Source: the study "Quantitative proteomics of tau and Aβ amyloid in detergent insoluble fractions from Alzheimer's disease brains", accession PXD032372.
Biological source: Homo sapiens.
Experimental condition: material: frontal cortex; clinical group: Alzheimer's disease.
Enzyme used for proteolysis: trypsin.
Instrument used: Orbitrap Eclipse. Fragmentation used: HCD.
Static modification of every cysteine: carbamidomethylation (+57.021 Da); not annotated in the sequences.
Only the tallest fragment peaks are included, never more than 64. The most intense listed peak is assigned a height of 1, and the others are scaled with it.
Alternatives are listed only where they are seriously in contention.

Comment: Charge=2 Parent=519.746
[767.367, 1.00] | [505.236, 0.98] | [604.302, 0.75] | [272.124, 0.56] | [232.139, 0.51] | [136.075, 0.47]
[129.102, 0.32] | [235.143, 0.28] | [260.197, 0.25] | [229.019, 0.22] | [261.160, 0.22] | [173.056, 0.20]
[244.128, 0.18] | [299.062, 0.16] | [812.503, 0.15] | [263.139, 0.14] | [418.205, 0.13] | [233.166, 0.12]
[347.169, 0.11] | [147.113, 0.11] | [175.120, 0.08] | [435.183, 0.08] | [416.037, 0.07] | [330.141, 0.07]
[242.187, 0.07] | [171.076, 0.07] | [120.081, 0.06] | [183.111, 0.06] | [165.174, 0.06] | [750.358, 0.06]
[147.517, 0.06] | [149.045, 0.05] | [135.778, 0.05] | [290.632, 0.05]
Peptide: DGVYVSAN(deam)GR
Estimated confidence: 99%
Not ruled out: none
Calculated mass: 1037.4778 Da | Explained intensity: 72% | Cleavages seen: 8 of 9 | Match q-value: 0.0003 | Measured neutral mass: 1037.477 Da
Peak assignments:
175.12  y1
232.14  y2
347.17  y3
418.21  y4
505.24  y5
604.30  y6
767.37  y7
173.06  b2
272.12  b3
435.18  b4
330.14  y3-17
244.13  a3
235.14  VY-28 internal
263.14  VY internal
136.08  Imm-Y